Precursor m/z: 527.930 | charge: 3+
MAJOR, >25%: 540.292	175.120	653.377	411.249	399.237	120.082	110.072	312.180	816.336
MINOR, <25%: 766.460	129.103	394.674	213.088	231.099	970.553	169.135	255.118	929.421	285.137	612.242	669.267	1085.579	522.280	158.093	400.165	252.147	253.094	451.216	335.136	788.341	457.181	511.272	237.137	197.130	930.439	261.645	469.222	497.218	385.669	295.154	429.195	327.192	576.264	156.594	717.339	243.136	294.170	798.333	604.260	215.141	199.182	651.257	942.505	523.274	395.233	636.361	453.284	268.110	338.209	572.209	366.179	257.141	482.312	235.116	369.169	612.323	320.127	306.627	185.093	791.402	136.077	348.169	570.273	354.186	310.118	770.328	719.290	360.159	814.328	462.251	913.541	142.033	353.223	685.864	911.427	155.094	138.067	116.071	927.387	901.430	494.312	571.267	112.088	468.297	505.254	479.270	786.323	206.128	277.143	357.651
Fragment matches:
- 175.120: y1
- 312.180: y2
- 156.594: y2^2
- 411.249: y3
- 206.128: y3^2
- 540.292: y4
- 653.377: y5
- 327.192: y5^2
- 766.460: y6
- 970.553: y8
- 1085.579: y9
- 213.088: b2
- 360.159: b3
- 497.218: b4
- 612.242: b5
- 306.627: b5^2
- 669.267: b6
- 335.136: b6^2
- 816.336: b7
- 929.421: b8
- 158.093: y1-17
- 294.170: y2-18
- 295.154: y2-17
- 522.280: y4-18
- 261.645: y4-18^2
- 651.257: b6-18
- 798.333: b7-18
- 185.093: a2
- 469.222: a4
- 788.341: a7
- 901.430: a8
- 791.402: p^2
- 215.141: internal LE-28
- 237.137: internal VH
- 243.136: internal LE
- 253.094: internal HD
- 257.141: internal FH-28
- 285.137: internal FH
- 310.118: internal HDG
- 320.127: internal DGF
- 348.169: internal EVH-18
- 366.179: internal EVH
- 400.165: internal DFH
- 110.072: imm. H
- 112.088: imm. R-17
- 120.082: imm. F
Sequence: PDFHDGFLLEVHR - 0.90
Chemical formula: C73H104N20O20
Calculated mass: 1580.7736 Da
Intensity explained: 69%
Neutral mass: 1580.768 Da

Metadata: Biological source: Homo sapiens. Fragmentation = HCD.